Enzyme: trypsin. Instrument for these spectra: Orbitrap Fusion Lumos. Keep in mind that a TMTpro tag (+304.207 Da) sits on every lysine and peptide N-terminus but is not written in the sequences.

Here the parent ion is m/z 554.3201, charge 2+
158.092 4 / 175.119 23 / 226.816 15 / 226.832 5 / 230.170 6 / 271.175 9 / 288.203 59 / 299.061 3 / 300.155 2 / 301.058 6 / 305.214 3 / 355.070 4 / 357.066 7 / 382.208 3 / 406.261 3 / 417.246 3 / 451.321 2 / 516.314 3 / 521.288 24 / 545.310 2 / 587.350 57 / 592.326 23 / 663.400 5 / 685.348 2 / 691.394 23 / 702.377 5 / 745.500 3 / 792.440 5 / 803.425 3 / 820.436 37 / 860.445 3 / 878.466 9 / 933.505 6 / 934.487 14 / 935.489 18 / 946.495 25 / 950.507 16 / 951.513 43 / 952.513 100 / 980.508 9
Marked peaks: 288.20 -> y2, 587.35 -> y5, 820.44 -> b5, 521.29 -> b2, 592.33 -> b3, 175.12 -> y1, 691.39 -> b4, 271.18 -> y2-NH3, 702.38 -> y6, 792.44 -> a5, 663.40 -> a4, 158.09 -> y1-NH3, 406.26 -> b1, 417.25 -> y3, 516.31 -> y4, 305.21 -> intact tag, 545.31 -> precursor-H2O++, 685.35 -> y6-NH3, 300.16 -> int AVE
Possible identities:
* TDAVELR (very high)
Formula: C41[13C]7H83N11[15N]2O16
Calculated mass: 1106.6256 Da
Share of listed intensity explained: 49%
Bonds covered: 6 of 6
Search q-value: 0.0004
Order not fixed by the main ion series: none